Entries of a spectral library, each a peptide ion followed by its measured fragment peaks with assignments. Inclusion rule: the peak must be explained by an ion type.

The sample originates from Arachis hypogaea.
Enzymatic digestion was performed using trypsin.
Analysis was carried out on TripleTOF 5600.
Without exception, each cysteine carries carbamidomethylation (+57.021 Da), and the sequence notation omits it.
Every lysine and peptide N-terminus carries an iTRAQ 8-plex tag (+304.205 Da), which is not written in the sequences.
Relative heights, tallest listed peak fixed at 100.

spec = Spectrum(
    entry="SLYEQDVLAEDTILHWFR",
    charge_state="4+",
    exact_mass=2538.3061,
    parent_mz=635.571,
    msms={136.078: (100, "Imm-Y"), 392.245: (68, "b1"), 645.318: (62, "y4"), 668.386: (33, "b3"), 508.267: (33, "y3"), 758.419: (31, "y5"), 640.394: (26, "a3"), 175.121: (23, "y1"), 797.424: (20, "b4"), 1287.665: (19, "y10"), 110.073: (19, "Imm-H"), 487.328: (18, "b2-H2O"), 477.333: (18, "a2"), 972.532: (18, "y7"), 322.193: (17, "y2"), 1216.598: (15, "y9"), 1040.504: (13, "b6"), 217.084: (13, "int. DT"), 628.293: (13, "y4-NH3"), 1087.569: (12, "y8"), 293.116: (12, "int. YE"), 159.094: (12, "Imm-W"), 417.163: (11, "int. AEDT"), 871.491: (10, "y6"), 1400.733: (9, "y11")}
)
ID confidence: very strong

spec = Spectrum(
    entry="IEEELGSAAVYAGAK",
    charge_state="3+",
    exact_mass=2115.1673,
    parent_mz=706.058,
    msms={136.078: (100, "Imm-Y"), 579.373: (61, "y3"), 805.422: (43, "b4"), 1044.539: (37, "b7-H2O"), 676.377: (34, "b3"), 1204.629: (32, "b9"), 813.490: (30, "y5"), 547.333: (28, "b2"), 305.211: (26, "cleaved tag"), 522.354: (26, "y2"), 975.546: (25, "b6"), 650.417: (24, "y4"), 1133.608: (15, "b8")}
)
ID confidence: very strong

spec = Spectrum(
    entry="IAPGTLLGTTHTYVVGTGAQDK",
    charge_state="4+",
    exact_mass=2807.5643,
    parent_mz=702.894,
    msms={418.298: (100, "b1"), 451.313: (96, "y1"), 489.328: (79, "b2"), 566.347: (74, "y2"), 305.214: (52, "cleaved tag"), 1449.820: (45, "b12-H2O"), 1467.827: (35, "b12"), 110.072: (34, "Imm-H"), 1730.001: (34, "b14"), 677.374: (30, "y3-NH3"), 744.466: (30, "b5"), 1612.882: (29, "b13-H2O"), 136.079: (26, "Imm-Y"), 865.477: (24, "b14 2+"), 694.396: (23, "y3"), 857.549: (20, "b6"), 815.967: (18, "b13 2+"), 734.436: (17, "b12 2+"), 726.456: (17, "b5-H2O"), 1211.709: (17, "b10-H2O"), 239.114: (15, "int. TH"), 1348.784: (14, "b11-H2O"), 643.403: (13, "b4"), 676.387: (13, "y3-H2O"), 1366.791: (13, "b11"), 256.132: (12, "int. PGT"), 1229.752: (12, "b10"), 1439.849: (11, "a12"), 1711.954: (10, "b14-H2O"), 238.120: (10, "int. PGT-H2O")}
)
ID confidence: very strong

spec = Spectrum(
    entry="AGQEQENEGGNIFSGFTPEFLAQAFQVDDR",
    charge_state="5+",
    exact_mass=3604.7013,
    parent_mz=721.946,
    msms={376.247: (100, "b1"), 227.105: (76, "int. PE"), 290.146: (69, "y2"), 561.329: (67, "b3"), 175.120: (52, "y1"), 850.395: (52, "y7"), 779.363: (45, "y6"), 690.365: (44, "b4"), 818.434: (40, "b5"), 1049.507: (31, "y9"), 433.275: (29, "b2"), 947.468: (26, "b6"), 978.468: (26, "y8"), 1162.565: (22, "y10"), 405.178: (22, "y3"), 244.094: (21, "int. EN"), 347.172: (19, "int. QAF"), 504.245: (19, "y4"), 533.336: (19, "a3"), 305.214: (18, "cleaved tag"), 632.297: (17, "y5"), 961.450: (16, "y8-NH3"), 273.120: (16, "y2-NH3"), 662.379: (16, "a4"), 1190.563: (15, "b8"), 271.139: (15, "int. AQA"), 487.254: (14, "int. PEFL"), 226.085: (13, "int. EN-H2O")}
)
ID confidence: very strong

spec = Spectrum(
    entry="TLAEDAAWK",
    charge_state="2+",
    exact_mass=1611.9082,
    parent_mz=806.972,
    msms={1612.912: (100, "precursor"), 451.315: (9, "y1"), 406.256: (6, "b1"), 834.443: (6, "b5"), 519.343: (5, "b2"), 637.405: (5, "y2"), 905.481: (4, "b6"), 779.472: (4, "y4"), 976.538: (4, "b7"), 305.213: (3, "cleaved tag"), 590.390: (3, "b3"), 894.508: (2, "y5"), 159.094: (2, "Imm-W"), 1207.674: (2, "y8"), 1162.586: (2, "b8"), 1023.526: (2, "y6"), 719.429: (2, "b4"), 501.334: (1, "b2-H2O")}
)
ID confidence: very strong